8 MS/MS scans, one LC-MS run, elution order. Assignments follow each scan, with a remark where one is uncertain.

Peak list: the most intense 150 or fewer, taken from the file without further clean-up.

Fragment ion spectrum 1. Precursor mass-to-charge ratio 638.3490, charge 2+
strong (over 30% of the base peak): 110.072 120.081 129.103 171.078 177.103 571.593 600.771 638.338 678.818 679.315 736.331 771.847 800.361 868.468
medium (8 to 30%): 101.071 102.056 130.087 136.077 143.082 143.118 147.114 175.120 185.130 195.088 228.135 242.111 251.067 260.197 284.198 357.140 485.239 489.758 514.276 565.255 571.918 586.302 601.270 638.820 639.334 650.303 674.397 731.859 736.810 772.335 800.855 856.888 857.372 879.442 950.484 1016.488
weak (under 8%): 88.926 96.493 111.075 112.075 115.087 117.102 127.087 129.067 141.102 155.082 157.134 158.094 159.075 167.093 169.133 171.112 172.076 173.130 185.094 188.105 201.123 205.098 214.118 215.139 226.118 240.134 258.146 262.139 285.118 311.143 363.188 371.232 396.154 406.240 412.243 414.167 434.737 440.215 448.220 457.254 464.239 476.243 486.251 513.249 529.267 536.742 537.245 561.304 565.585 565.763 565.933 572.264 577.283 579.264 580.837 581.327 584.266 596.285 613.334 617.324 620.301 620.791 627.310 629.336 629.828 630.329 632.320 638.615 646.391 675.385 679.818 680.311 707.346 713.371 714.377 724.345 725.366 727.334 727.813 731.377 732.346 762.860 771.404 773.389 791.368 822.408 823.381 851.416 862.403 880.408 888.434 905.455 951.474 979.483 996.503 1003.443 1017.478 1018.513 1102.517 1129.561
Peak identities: no ion series assigned
Matches: unidentified

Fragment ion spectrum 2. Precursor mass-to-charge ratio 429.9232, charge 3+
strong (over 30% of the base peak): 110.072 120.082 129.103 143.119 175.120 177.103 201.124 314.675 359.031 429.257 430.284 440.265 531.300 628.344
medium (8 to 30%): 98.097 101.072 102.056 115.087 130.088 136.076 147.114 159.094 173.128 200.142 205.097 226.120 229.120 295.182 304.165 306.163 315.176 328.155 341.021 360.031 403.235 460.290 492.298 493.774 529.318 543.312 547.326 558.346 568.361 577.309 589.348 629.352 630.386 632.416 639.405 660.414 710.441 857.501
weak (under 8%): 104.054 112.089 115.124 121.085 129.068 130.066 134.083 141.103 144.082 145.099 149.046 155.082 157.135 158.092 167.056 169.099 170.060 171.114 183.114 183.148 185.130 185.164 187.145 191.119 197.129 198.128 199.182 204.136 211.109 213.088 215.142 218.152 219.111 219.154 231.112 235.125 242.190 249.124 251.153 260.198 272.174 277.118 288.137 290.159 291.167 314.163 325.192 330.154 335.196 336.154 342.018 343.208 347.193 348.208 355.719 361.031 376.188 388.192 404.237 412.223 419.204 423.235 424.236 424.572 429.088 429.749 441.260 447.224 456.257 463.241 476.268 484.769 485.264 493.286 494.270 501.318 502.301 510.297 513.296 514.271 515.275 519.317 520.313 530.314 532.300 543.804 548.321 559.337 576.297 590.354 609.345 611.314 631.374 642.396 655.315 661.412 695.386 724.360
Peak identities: y(1) +R at 175.120, y(2) +E at 304.165, y(3) +V at 403.235, y(4) +Q at 531.300, y(5) +P at 628.344, y(5)(2+) at 314.675, b(2) +K(+14.02)V at 242.190, b(4) +FA at 460.290, b(5) +S at 547.326, b(6) +L at 660.414, y(1)-17 at 158.092, y(4)-17 at 514.271, y(5)-17 at 611.314, y(5)-17(2+) at 306.163, b(5)-18 at 529.318, b(6)-18 at 642.396, b(10)-18(2+) at 548.321, a(1) at 115.124, a(6) at 632.416, Imm-Q at 101.072, Imm-E at 102.056, Imm-R-17 at 112.089, Imm-F at 120.082, Imm-F+i at 121.085, y(5)(2+)+i at 315.176, y(3)+i at 404.237, y(4)-17+i at 515.275, y(4)+i at 532.300, y(5)+i at 629.352, b(6)+i at 661.412
Matches: {"K(+14.02)VFASLPQVER": "moderate, 75%"}

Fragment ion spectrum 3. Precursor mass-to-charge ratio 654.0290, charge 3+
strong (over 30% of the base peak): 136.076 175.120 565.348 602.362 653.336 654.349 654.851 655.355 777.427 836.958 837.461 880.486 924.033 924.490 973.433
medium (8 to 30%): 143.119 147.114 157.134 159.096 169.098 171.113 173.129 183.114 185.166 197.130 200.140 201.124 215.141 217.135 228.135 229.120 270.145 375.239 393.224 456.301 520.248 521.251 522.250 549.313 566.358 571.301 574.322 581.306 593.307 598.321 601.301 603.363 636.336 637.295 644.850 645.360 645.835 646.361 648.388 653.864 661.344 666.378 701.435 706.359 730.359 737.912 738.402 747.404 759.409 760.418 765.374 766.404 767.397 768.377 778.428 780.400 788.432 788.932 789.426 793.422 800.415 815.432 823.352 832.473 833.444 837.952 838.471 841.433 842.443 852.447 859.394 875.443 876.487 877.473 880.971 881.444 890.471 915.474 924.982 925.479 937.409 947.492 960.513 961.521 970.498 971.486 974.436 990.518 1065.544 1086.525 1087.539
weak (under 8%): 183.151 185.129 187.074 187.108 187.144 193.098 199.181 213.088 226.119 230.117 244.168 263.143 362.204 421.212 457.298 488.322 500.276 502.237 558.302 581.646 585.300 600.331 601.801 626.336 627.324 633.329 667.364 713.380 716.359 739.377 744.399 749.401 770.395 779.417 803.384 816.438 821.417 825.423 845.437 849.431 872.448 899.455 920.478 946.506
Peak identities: y(1) +R at 175.120, y(3) +SL at 375.239, y(4) +I at 488.322, y(5) +N at 602.362, y(6) +V at 701.435, y(7) +M at 832.473, y(13)(2+) at 737.912, y(14)(2+) +T at 788.432, y(15)(2+) +P at 836.958, y(16)(2+) +S at 880.486, b(2) +IS at 201.124, b(15)(2+) at 793.422, y(14)-18(2+) at 779.417, y(17)-17(2+) at 915.474, b(2)-18 at 183.114, b(3)-18 at 270.145, a(2) at 173.129, y(5)+i at 603.363, y(14)(2+)+i at 788.932, y(15)(2+)+i at 837.461
Matches: {"ISSPTGSK(+14.02)DLQMVNISLR": "moderate, 65%", "ISSPTGSKD(+14.02)LQMVNISLR": "very weak, 20%"}
Positional isomers that this scan does not fully resolve.

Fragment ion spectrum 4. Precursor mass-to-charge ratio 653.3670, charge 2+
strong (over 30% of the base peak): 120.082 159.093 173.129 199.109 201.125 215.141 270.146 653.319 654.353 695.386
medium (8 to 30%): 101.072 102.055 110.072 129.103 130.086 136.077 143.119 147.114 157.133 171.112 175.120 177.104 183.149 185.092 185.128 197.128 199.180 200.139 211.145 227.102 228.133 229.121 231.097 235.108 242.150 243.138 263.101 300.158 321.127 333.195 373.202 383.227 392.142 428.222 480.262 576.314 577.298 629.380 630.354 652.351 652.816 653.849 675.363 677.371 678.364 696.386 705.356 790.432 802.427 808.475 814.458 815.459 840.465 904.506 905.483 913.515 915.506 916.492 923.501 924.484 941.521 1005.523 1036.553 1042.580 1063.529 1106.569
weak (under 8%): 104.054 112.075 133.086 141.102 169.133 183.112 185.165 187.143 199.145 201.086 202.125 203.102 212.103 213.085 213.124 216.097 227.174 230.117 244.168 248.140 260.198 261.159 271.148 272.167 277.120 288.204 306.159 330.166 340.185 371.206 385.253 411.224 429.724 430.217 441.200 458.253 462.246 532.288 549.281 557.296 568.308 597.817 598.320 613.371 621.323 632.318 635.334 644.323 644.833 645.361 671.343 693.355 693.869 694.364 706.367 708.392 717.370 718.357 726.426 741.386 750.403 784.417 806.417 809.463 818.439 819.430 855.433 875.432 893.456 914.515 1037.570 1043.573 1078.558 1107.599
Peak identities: y(1) +K at 147.114, y(3) +HS at 371.206, y(4) +G at 428.222, y(6) +GL at 598.320, y(7) +P at 695.386, y(8) +L at 808.475, y(9) +D at 923.501, y(9)(2+) at 462.246, y(11) +AI at 1107.599, b(2) +(+27.99)-AV at 199.109, b(3) +A at 270.146, b(4) +I at 383.227, b(7) +DLP at 708.392, y(1)-18 at 129.103, y(1)-17 at 130.086, y(7)-18 at 677.371, y(7)-17 at 678.364, y(9)-18 at 905.483, a(2) at 171.112, a(3) at 242.150, internal GLG at 228.133, internal AID at 300.158, internal PGLGHS at 549.281, Imm-H at 110.072, b(3)+i at 271.148, y(7)+i at 696.386
Matches: {"(+27.99)-AVAIDLPGLGHSK": "strong, 85%"}

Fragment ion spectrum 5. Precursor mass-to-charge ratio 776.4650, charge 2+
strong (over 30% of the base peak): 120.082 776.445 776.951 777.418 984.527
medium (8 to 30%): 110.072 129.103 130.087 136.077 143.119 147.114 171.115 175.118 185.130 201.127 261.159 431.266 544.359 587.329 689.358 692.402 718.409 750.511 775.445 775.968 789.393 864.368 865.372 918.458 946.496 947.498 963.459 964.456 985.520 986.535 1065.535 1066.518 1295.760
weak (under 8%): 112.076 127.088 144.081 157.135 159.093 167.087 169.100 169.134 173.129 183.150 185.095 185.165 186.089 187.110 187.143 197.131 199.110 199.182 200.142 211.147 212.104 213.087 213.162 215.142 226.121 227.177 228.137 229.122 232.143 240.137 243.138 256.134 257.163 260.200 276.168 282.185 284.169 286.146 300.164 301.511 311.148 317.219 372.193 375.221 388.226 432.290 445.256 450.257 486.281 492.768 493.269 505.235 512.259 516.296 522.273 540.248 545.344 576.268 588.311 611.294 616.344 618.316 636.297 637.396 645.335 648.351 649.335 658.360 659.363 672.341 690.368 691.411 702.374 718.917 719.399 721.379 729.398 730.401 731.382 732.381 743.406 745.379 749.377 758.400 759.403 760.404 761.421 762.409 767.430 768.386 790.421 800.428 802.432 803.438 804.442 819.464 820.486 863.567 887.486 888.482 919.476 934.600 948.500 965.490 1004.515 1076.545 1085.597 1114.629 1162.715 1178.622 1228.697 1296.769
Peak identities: y(1) +K at 147.114, y(2) +N at 261.159, y(4) +DE at 505.235, y(5) +L at 618.316, y(6) +A at 689.358, y(7) +I at 802.432, y(12) at 1295.760, b(2) +K(+14.02)N at 257.163, b(6) at 637.396, b(8) +II at 863.567, b(8)(2+) at 432.290, b(9) +A at 934.600, b(11) +LD at 1162.715, y(1)-18 at 129.103, y(1)-17 at 130.087, y(3)-18 at 372.193, b(2)-17 at 240.137, y(6)+i at 690.368, y(7)+i at 803.438, y(7)+2i at 804.442, y(12)+i at 1296.769
Matches: {"K(+14.02)NPLGLIIALDENK": "weak, 40%"}

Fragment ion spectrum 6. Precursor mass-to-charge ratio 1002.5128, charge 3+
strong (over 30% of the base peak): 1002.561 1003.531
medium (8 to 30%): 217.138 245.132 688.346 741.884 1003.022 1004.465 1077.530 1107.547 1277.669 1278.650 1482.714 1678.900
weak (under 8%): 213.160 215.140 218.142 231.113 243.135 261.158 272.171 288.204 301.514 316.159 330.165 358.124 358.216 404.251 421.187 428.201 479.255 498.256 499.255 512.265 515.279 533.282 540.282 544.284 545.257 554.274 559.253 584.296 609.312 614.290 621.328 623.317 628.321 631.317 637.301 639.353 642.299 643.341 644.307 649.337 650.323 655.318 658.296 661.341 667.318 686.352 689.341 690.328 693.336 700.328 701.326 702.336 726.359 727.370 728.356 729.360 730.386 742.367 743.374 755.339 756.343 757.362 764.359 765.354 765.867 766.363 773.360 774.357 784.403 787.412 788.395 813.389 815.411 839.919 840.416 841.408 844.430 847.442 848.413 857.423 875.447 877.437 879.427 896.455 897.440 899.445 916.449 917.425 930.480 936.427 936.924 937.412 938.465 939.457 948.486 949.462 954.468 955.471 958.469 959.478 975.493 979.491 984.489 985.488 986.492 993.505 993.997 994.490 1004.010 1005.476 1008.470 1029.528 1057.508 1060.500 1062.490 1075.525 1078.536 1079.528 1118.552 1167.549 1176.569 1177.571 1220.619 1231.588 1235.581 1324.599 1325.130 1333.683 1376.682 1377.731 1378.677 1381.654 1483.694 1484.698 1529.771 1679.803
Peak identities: no ion series assigned
Matches: unknown

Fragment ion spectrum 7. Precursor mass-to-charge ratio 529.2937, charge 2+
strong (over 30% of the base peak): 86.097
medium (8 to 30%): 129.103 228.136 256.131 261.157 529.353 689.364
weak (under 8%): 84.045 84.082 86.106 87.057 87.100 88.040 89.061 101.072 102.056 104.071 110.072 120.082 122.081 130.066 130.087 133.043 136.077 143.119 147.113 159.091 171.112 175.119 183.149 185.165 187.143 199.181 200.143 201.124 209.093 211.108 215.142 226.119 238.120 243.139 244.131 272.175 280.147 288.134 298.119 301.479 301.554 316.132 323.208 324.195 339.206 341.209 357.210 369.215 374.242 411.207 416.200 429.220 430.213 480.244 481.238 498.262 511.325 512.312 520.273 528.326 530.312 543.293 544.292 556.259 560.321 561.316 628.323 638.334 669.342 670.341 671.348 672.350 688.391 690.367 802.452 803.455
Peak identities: y(1) +K at 147.113, y(2) +N at 261.157, y(3) +L at 374.242, y(4) +W at 560.321, y(5) +E at 689.364, y(6) +I at 802.452, b(2) +(+27.99)-NL at 256.131, b(3) +I at 369.215, b(4) +E at 498.262, y(1)-18 at 129.103, y(1)-17 at 130.087, y(2)-17 at 244.131, y(4)-17 at 543.293, y(5)-18 at 671.348, b(2)-18 at 238.120, b(4)-18 at 480.244, a(2) at 228.136, internal EW-28 at 288.134, internal EW-18 at 298.119, internal EW at 316.132, Imm-E-18 at 84.045, Imm-K-17 at 84.082, Imm-L/I at 86.097, Imm-N at 87.057, Imm-E at 102.056, Imm-W at 159.091, Imm-L/I+i at 87.100, y(5)-18+i at 672.350, y(5)+i at 690.367, y(6)+i at 803.455
Matches: {"(+27.99)-NLIEWLNK": "strong, 90%"}

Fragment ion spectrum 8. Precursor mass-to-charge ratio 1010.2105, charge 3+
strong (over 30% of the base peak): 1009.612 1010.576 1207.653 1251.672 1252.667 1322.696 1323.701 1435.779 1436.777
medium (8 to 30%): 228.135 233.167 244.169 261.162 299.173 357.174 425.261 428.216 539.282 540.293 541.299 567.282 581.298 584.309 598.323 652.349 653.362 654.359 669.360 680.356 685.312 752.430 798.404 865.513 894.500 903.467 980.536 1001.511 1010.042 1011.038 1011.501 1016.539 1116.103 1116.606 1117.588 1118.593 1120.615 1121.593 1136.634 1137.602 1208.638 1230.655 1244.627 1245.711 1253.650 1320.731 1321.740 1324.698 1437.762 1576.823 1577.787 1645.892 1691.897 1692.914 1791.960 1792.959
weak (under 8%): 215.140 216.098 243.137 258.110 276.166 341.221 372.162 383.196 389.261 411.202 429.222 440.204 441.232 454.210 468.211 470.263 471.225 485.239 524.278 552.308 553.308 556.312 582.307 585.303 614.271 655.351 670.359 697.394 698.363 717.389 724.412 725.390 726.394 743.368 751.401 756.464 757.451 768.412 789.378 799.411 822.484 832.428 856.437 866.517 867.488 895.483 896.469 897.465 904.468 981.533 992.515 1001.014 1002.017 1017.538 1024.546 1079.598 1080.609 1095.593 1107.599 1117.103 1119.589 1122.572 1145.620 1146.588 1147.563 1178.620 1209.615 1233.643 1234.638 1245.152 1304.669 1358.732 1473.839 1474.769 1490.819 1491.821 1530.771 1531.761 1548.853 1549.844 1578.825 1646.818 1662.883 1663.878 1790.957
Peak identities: y(3) +HIR at 425.261, y(4) +D at 540.293, y(5) +I at 653.362, y(6) +A at 724.412, y(8) +GL at 894.500, y(10) +PE at 1120.615, y(11) +S at 1207.653, y(12) +I at 1320.731, y(14) +GL at 1490.819, y(16) +NS at 1691.897, y(17) +V at 1790.957, y(21)(2+) at 1116.103, b(3) +(+57.02)-AGL at 299.173, b(4) +E at 428.216, b(5) +L at 541.299, b(6) +G at 598.323, b(7) +A at 669.360, b(8) +E at 798.404, y(10)-17(2+) at 552.308, y(12)-17(2+) at 652.349, y(14)-17 at 1473.839, y(21)-17(2+) at 1107.599, b(16)-18 at 1577.787, internal GAE at 258.110, b(4)+i at 429.222, y(5)+i at 654.359, b(7)+i at 670.359, b(8)+i at 799.411, y(21)(2+)+i at 1116.606, y(21)(2+)+2i at 1117.103, y(12)+i at 1321.740, y(14)+i at 1491.821, y(16)+i at 1692.914, y(17)+i at 1791.960, y(17)+2i at 1792.959
Matches: {"(+57.02)-AGLELGAEPETIVNSGLISPEGLAIDHIR": "moderate, 70%"}

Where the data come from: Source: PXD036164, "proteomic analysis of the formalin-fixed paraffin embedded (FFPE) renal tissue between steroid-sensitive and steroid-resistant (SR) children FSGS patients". In terms of species, the sample is from Homo sapiens. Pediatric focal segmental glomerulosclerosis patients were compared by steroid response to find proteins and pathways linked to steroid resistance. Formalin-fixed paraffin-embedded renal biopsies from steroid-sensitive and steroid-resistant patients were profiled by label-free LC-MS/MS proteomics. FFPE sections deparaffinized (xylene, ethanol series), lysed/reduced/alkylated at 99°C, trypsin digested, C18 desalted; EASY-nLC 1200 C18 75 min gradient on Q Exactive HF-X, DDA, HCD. The sample: material: kidney biopsy, formalin-fixed paraffin-embedded; clinical group: focal segmental glomerulosclerosis (children). The proteins were cleaved with trypsin. How were the ions fragmented? By HCD.